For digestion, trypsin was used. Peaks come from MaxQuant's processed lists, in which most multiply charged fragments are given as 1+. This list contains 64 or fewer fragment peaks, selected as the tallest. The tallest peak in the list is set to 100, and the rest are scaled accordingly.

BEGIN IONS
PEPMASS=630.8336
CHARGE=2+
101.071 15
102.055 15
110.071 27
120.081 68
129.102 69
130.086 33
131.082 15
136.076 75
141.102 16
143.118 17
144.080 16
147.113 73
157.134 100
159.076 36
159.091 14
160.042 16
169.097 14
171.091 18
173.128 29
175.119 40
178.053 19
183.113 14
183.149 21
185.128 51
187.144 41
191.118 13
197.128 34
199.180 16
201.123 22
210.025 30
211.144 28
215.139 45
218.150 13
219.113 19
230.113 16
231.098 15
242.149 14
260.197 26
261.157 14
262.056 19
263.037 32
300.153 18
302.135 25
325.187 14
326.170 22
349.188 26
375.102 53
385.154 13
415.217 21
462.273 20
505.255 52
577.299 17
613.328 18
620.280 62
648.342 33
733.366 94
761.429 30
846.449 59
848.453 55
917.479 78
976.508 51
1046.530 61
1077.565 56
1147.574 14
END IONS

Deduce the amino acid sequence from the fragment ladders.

The neutral mass calculated from the precursor m/z 630.8336 and charge 2+ is 1259.653 Da.

In the y series, reading runs from the C-terminus and begins at water plus a proton (19.018):
y1 175.119: +156.101 = R
y? 505.255: +330.136 = a gap that this step does not resolve
y? 620.280: +115.025 = D
y? 733.366: +113.086 = L/I
y? 846.449: +113.083 = L/I
y? 917.479: +71.030 = A
y? 1046.530: +129.051 = E
y? 1147.574: +101.044 = T
Last y ion to whole peptide (MH+): 113.09 = L/I

Beginning at a proton (1.007), read the b ions from the N-terminus:
b2 215.139: +214.132 = maybe L/I + T; order not shown
b4 415.217: +200.078 = maybe A + E; order not shown

From these steps alone: LTEALLD(330.136 Da)R. Leu and Ile weigh the same, so both are written L.

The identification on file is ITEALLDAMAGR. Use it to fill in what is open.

330.136 = AMAG (calculated 330.136)
Total: 1259.654 Da calculated, 1259.653 Da from the precursor.

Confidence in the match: 99%
Fragment matches: {"733.366": "y7", "917.479": "y9", "620.280": "y6", "1046.530": "y10", "846.449": "y8", "505.255": "y5", "215.139": "b2", "187.144": "a2", "175.119": "y1", "197.128": "b2-H2O", "302.135": "y6-NH3^2", "326.170": "b3-H2O", "415.217": "b4", "300.153": "int(LDA)", "102.055": "immonium E", "1147.574": "y11"}